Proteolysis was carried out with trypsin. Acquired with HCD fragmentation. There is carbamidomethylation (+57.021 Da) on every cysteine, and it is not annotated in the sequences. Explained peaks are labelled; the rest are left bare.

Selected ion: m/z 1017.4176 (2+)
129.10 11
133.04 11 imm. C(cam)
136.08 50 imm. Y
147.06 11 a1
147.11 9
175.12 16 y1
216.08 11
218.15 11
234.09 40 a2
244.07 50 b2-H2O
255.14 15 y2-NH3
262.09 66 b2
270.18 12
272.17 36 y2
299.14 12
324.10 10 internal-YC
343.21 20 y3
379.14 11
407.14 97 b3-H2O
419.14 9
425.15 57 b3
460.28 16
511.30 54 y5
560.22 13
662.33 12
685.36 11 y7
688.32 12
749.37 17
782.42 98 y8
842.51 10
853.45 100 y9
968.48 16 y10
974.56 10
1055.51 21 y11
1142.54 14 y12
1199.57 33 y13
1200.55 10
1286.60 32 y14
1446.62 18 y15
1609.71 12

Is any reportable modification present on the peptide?
Modified: yes (carbamylation on the N-terminus).

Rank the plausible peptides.
  [Carbamyl]-MSYYCSGSSDAPSSPAAPR (99%)

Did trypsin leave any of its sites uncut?
There are none.

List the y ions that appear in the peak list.
y1, y2, y3, y5, y7, y8, y9, y10, y11, y12, y13, y14 and y15.

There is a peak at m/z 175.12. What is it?
The signal at m/z 175.12 corresponds to y1, namely the last residue (R), charge 1+.